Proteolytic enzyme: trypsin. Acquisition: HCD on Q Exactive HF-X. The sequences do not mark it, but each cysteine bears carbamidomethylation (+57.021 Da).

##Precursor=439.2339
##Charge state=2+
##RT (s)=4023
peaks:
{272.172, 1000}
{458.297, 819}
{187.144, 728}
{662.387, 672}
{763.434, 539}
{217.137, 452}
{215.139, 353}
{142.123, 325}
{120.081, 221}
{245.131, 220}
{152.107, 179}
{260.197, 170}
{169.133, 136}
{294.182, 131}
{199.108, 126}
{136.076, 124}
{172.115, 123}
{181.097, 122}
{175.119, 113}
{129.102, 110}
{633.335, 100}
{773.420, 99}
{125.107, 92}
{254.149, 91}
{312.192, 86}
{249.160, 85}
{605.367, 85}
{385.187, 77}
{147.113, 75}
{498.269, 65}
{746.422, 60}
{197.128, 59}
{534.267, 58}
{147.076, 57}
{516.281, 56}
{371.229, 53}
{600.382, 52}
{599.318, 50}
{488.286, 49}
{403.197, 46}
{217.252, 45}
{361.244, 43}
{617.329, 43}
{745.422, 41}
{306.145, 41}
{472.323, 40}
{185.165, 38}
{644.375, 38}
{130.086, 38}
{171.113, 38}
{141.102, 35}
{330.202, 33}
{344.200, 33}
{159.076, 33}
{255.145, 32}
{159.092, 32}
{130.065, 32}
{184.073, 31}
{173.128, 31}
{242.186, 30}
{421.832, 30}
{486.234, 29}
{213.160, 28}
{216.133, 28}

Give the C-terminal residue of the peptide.
Arginine, written R.

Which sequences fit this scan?
#1 MLVFDPR - good

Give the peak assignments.
| m/z | ion |
|---|---|
| 120.081 | imm F |
| 175.119 | y1 |
| 217.137 | a2 |
| 245.131 | b2 |
| 255.145 | y2-NH3 |
| 272.172 | y2 |
| 344.200 | b3 |
| 534.267 | y4 |
| 633.335 | y5 |
| 746.422 | y6 |

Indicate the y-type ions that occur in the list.
y1, y2, y4, y5 and y6.

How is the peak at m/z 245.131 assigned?
m/z 245.131 corresponds to b2, i.e. the first 2 residues (ML), charge 1+.

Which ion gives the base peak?
The m/z 272.172 peak is y2, meaning the last 2 residues (PR), charge 1+.

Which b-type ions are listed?
b2 and b3.